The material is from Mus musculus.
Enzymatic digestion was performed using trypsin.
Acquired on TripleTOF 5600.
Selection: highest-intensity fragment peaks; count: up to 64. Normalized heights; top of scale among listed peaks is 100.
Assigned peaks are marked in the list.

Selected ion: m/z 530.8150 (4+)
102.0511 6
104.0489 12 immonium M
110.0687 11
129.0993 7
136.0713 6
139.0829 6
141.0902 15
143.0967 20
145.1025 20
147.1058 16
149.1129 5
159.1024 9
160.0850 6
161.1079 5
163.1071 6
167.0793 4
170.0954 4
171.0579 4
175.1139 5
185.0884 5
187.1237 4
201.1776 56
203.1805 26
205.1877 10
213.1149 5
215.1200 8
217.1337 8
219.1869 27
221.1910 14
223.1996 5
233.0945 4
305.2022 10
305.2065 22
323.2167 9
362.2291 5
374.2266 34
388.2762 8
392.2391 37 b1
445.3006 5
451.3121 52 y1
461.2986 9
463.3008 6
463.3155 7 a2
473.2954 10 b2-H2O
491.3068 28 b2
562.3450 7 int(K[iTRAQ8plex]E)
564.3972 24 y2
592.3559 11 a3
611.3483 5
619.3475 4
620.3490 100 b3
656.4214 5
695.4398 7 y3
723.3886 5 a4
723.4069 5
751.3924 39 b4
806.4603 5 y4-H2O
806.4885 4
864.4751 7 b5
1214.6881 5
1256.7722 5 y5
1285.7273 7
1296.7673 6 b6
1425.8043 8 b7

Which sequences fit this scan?
[iTRAQ8plex]-SVEMLK[iTRAQ8plex]EMIK[iTRAQ8plex] (prob. 99%)

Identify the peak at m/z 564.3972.
The peak at m/z 564.3972 is y2: the last 2 residues (IK), charge 1+.